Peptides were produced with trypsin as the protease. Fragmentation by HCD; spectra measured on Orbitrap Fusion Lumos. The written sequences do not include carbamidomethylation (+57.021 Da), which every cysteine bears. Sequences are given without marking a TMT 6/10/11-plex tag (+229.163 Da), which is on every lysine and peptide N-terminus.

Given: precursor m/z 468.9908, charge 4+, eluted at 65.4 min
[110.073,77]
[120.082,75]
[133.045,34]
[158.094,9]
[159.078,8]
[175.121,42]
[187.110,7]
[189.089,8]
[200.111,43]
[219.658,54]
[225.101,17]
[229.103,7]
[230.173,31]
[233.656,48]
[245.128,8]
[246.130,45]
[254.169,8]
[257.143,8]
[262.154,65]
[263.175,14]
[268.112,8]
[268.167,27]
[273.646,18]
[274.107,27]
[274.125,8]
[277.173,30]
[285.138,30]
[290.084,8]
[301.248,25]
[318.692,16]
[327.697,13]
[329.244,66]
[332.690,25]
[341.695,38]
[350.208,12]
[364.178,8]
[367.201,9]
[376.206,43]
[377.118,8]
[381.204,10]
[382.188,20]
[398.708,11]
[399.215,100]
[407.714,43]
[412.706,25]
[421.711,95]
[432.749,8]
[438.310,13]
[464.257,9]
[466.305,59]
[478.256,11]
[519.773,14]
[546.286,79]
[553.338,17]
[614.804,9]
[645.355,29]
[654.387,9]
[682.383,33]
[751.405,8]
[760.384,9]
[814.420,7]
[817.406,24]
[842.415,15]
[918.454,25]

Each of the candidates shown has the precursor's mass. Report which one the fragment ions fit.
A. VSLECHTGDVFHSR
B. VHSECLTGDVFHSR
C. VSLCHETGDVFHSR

B, that is, VHSECLTGDVFHSR.

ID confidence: 0.99
Identified fragments: {"y3": 399.215, "b5^2": 421.711, "y4": 546.286, "immonium H": 110.073, "immonium F": 120.082, "b1": 329.244, "y2": 262.154, "b2": 466.305, "b2^2": 233.656, "internal-CL-CO": 246.130, "y3^2": 200.111, "y1": 175.121, "b4^2": 341.695, "immonium C(cam)": 133.045, "b4": 682.383, "tag ion": 230.173, "b3^2": 277.173, "internal-FH": 285.138, "y5": 645.355, "internal-TGD": 274.107, "b3-H2O^2": 268.167, "a1": 301.248, "b5-H2O^2": 412.706, "y8": 918.454, "b4-H2O^2": 332.690, "y7": 817.406, "y3-NH3": 382.188, "y4^2": 273.646, "b3": 553.338, "internal-HS": 225.101, "b5": 842.415, "b7-H2O^2": 519.773, "a2": 438.310, "b6^2": 478.256, "y3-H2O": 381.204, "y6": 760.384, "a4": 654.387, "b9^2": 614.804, "y1-NH3": 158.094, "y2-NH3": 245.128, "internal-FH-CO": 257.143, "internal-CL": 274.125, "internal-EC": 290.084, "internal-TG": 159.078, "internal-SEC": 377.118, "a5": 814.420}